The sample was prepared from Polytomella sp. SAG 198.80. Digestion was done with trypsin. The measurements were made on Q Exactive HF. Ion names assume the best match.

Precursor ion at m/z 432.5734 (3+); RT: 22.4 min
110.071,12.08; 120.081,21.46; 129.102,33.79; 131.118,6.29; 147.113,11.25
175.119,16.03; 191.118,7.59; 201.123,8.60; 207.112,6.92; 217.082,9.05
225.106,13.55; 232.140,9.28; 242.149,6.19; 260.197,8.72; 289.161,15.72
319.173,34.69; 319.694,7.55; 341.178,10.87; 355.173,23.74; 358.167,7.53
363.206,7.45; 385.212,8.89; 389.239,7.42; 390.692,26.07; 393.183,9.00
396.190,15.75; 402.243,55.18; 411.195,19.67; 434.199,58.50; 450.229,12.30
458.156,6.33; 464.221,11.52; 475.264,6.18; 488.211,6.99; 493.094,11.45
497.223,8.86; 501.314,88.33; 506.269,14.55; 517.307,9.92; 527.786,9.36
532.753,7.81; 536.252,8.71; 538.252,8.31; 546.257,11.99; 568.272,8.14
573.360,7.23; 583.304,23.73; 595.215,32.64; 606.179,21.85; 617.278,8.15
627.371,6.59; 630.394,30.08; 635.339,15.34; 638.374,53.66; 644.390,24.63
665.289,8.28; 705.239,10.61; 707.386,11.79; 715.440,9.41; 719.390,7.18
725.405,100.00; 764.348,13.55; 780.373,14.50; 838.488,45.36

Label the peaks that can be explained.
110.071 is Imm-H; 175.119 is y(1)+; 201.123 is int(LS); 217.082 is int(SE); 232.140 is y(2)+; 242.149 is b(2)+; 289.161 is y(3)+; 363.206 is y(7)++; 402.243 is y(4)+; 475.264 is y(9)-H2O++; 501.314 is y(5)+; 527.786 is y(10)++; 583.304 is y(11)-NH3++; 638.374 is y(6)+; 725.405 is y(7)+; 838.488 is y(8)+

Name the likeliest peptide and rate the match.
LQSELSHVLGGR (secure)

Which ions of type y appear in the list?
y1, y2, y3, y4, y5, y6, y7, y8 and y10.